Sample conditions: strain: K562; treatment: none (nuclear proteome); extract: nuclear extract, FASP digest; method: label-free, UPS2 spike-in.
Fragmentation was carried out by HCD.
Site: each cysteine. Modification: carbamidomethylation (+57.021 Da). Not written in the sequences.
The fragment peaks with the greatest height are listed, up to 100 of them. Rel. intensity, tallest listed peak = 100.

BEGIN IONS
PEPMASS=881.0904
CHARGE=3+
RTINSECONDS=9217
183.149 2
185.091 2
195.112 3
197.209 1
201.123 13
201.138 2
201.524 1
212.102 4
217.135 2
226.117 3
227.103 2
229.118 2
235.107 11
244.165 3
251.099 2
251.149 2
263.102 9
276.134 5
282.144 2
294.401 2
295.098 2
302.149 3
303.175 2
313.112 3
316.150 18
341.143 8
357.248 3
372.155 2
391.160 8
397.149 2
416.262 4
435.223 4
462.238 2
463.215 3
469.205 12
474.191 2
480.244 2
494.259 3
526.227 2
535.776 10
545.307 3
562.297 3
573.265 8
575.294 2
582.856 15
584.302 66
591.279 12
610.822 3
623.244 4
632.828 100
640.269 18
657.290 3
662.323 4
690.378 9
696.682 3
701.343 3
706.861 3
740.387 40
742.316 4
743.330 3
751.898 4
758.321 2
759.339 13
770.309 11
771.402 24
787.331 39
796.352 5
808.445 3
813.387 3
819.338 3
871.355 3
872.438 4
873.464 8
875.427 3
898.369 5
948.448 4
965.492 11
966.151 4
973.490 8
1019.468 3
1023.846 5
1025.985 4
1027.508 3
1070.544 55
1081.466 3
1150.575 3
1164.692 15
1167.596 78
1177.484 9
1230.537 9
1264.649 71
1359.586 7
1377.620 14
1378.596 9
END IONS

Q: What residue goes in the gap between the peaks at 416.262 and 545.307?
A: With a residue mass of 129.043, glutamate (E) matches the gap of 129.045.

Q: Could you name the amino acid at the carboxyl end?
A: R (arginine).

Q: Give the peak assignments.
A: 303.18 [y3], 416.26 [y4], 545.31 [y5], 771.40 [y7], 872.44 [y8], 973.49 [y9], 1070.54 [y10], 535.78 [y10++], 1167.60 [y11], 584.30 [y11++], 1264.65 [y12], 632.83 [y12++], 1025.99 [y19++], 201.12 [b2], 316.15 [b3], 463.22 [b4], 591.28 [b5], 1230.54 [b11], 1377.62 [b12], 1150.58 [y11-NH3], 575.29 [y11-H2O++], 573.27 [b5-H2O], 1359.59 [b12-H2O], 435.22 [a4], 195.11 [internal PP], 212.10 [internal PN], 226.12 [internal QP], 227.10 [internal PE], 235.11 [internal DF-CO], 263.10 [internal DF], 276.13 [internal FQ], 341.14 [internal PNE], 391.16 [internal DFQ], 469.21 [internal QPNE], 494.26 [internal PPPTT], 526.23 [internal PNEQG], 640.27 [internal PNEQGN]

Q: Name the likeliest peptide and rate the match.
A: TVDFQPNEQGNFPPPTTPEELGAR
Est. probability: 99%